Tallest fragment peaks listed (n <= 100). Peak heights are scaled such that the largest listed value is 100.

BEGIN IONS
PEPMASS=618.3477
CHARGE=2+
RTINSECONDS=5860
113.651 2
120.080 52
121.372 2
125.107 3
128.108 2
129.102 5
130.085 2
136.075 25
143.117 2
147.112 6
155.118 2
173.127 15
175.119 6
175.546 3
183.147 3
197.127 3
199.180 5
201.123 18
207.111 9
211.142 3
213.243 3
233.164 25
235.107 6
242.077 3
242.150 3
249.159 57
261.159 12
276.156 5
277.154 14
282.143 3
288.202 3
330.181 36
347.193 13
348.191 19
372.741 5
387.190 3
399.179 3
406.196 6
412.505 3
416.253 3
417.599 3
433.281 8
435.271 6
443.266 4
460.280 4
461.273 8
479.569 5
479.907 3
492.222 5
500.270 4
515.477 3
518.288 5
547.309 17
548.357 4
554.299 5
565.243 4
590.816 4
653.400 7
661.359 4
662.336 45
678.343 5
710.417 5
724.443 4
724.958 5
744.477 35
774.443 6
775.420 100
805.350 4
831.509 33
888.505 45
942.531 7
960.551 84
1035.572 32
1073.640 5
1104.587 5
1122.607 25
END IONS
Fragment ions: 147.11 [y1] | 518.29 [y4] | 775.42 [y6] | 888.51 [y7] | 1035.57 [y8] | 1122.61 [y9] | 201.12 [b2] | 348.19 [b3] | 461.27 [b4] | 129.10 [y1-H2O] | 130.09 [y1-NH3] | 500.27 [y4-H2O] | 1104.59 [y9-H2O] | 330.18 [b3-H2O] | 443.27 [b4-H2O] | 173.13 [a2] | 433.28 [a4] | 387.19 [internal KEE] | 120.08 [immonium F]
Suggested sequence: ISFIKEEEIK
Est. probability: 0.65
Not ruled out: ISFKIEEEIK, probability 0.05
The order of two neighbouring residues is in doubt.

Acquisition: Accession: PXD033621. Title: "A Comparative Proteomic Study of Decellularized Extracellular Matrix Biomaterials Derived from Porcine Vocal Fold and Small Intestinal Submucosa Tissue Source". This sample is of Sus scrofa origin. Sample details: material: vocal fold; treatment: decellularized. Proteolysis: trypsin. The experiment used Orbitrap Fusion as its mass spectrometer.